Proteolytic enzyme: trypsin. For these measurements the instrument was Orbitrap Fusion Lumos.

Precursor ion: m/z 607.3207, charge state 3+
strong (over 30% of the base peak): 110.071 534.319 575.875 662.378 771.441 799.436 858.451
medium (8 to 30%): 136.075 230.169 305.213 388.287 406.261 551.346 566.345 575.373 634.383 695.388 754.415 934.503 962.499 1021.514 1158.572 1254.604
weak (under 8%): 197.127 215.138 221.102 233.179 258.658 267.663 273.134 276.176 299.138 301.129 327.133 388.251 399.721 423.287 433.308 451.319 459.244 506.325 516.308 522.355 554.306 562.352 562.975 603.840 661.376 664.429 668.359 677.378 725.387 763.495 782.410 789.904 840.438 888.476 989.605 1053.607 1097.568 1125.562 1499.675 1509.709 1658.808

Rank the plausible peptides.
{"(tmtpro)-TQQHYYEK(tmtpro)D": "99%"}

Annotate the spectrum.
imm H 110.071, imm Y 136.075, internal HY-CO 273.134, internal YY-CO 299.138, internal HY 301.129, whole tag 305.213, internal YY 327.133, b1 406.261, a2 506.325, b2-H2O 516.308, b2 534.319, internal EK(tmtpro) 562.352, y2 566.345, a3 634.383, b3 662.378, y3-H2O 677.378, y3 695.388, a4 771.441, b4-NH3 782.410, b4 799.436, y4-H2O 840.438, y4 858.451, internal YYEK(tmtpro) 888.476, a5 934.503, b5 962.499, y5 1021.514, a6 1097.568, b6 1125.562, y6 1158.572, b7 1254.604